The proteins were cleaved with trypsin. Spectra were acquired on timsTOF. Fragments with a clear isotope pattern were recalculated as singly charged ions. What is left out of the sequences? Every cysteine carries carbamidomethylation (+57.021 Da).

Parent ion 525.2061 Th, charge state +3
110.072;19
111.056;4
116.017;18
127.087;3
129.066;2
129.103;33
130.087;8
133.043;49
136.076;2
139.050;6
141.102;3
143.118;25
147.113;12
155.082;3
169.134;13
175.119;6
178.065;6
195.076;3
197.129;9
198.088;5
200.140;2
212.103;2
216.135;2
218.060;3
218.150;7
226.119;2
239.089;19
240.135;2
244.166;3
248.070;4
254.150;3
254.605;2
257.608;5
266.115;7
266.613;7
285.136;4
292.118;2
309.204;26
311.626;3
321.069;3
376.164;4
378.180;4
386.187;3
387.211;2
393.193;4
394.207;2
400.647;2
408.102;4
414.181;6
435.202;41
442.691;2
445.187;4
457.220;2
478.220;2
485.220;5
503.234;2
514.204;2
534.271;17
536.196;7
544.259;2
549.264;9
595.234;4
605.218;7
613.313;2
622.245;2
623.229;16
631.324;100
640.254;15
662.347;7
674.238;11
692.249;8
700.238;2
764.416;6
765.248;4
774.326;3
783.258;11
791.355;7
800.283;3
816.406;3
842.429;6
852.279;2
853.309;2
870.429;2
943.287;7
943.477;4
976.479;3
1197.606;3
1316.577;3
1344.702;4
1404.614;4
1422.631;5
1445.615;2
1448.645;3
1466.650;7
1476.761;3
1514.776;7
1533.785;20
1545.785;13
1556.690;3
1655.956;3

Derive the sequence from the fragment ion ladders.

The 3+ precursor ion, m/z 525.2061, has neutral mass 1572.596 Da.

y-ion series, C-terminus onward, starting at 19.018 (water plus a proton):
y1 147.113: +128.095 = K
y2 218.150: +71.037 = A
y3 378.180: +160.030 = C(+57.02)
y4 435.202: +57.022 = G
y5 534.271: +99.069 = V
y6 631.324: +97.053 = P
y7 791.355: +160.031 = C(+57.02)
Interval from the last y ion to the full peptide (MH+): 782.25 = a stretch that the mass alone does not identify

Reading from the N-terminal end, the b series starts at a proton (1.007):
b2 216.135: +215.128 = a gap consistent with K + S
b3 376.164: +160.029 = C(+57.02)
b4 536.196: +160.032 = C(+57.02)
b5 623.229: +87.033 = S
b6 783.258: +160.029 = C(+57.02)
b7 943.287: +160.029 = C(+57.02)

These steps get as far as [215.128]CCSCCPVGCAK, leaving the gaps open.

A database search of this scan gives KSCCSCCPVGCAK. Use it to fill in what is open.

- KS: calculated 215.127, observed 215.128
Calculated mass 1572.598 Da; observed 1572.596 Da.

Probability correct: 0.99
Marked peaks: 129.103: y1-H2O, 130.087: y1-NH3, 133.043: imm(C(cam)), 147.113: y1, 200.140: y2-H2O, 216.135: b2, 218.150: y2, 254.150: internal PVG, 376.164: b3, 378.180: y3, 408.102: internal SCC, 414.181: internal CPVG, 435.202: y4, 485.220: internal PVGCA, 534.271: y5, 536.196: b4, 595.234: a5, 605.218: b5-H2O, 623.229: b5, 631.324: y6, 765.248: b6-H2O, 774.326: y7-NH3, 783.258: b6, 791.355: y7, 943.287: b7